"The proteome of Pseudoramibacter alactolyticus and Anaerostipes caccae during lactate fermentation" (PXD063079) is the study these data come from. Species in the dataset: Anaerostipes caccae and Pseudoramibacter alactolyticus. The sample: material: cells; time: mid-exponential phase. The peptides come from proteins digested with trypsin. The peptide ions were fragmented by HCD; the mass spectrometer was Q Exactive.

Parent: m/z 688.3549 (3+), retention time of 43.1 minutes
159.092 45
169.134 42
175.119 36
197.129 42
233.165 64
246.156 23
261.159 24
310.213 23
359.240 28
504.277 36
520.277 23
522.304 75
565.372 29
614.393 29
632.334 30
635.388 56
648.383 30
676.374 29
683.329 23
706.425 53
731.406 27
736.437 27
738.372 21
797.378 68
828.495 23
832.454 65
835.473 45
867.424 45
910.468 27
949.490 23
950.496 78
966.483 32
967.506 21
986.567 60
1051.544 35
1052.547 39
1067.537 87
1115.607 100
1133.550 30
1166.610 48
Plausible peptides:
1. LIHGQVMTSWLNYTSANK, probability 90%
Formula: C92H143N25O27S
Calculated monoisotopic mass: 2062.0306 Da
Share of listed intensity explained: 19%
Backbone bonds with an ion: 7 of 17
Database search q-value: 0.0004
Protein match: PTS system sorbose subfamily IIB component (ANACAC_02670, B0MGF9)
Taxon: Anaerostipes caccae
Neutral mass: 2062.043 Da
Interpreted peaks: y2 = 261.159, y5 = 520.277, y6 = 683.329, y7 = 797.378, y8 = 910.468, b6 = 648.383, b9 = 967.506, y17-H2O++ = 966.483, b9-H2O = 949.490, W immonium = 159.092
Probably co-isolated: KEFTVAINDDVTNLSLER (3+, m/z 688.69): y1 = 175.119, y4 = 504.277, y6 = 731.406, y7 = 832.454, b10 = 1133.550